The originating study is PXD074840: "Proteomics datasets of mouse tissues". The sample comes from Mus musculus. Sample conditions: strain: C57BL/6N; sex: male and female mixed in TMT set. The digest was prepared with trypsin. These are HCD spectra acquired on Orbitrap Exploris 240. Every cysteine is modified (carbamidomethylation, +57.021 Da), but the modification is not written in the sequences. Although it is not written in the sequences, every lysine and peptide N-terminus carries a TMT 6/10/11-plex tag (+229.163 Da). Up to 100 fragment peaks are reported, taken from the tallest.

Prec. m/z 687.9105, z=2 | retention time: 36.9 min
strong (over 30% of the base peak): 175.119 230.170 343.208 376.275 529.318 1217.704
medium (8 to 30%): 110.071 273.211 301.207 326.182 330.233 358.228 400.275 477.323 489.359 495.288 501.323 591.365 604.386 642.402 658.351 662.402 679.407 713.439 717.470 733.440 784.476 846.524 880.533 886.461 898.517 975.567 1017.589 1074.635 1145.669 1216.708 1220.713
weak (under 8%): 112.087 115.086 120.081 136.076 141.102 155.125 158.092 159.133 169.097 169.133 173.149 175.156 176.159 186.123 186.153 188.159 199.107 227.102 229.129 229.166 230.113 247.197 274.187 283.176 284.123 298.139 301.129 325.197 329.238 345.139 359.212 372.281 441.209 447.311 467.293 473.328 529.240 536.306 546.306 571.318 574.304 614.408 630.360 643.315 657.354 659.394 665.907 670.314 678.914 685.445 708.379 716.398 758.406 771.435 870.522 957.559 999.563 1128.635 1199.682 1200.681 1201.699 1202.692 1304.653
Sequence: QHYIDLK
Posterior probability: 0.99
Also possible: nothing close
Modified residues: only the fixed ones; Calculated mass: 1373.8073 Da; Cleavages seen: 6 of 6; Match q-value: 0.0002; Observed mass: 1373.806 Da; Order not fixed by the main ion series: none
Peaks accounted for: immonium H 110.071; immonium Y 136.076; whole tag 230.170; a1 330.233; b1 358.228; y1 376.275; a2 467.293; y2 489.359; b2 495.288; internal-HYID 529.240; y3 604.386; a3 630.360; b3 658.351; y4 717.470; b4 771.435; y5 880.533; b5 886.461; y6 1017.589
Likely interfering peptide: AVELAANTK/2 at m/z 687.92, with b2 400.275; y2 477.323; b3 529.318; y3 591.365; b4 642.402; y4 662.402; b5 713.439; y5 733.440; b6 784.476; y6 846.524; b7 898.517; y7 975.567; b8 999.563; y8 1074.635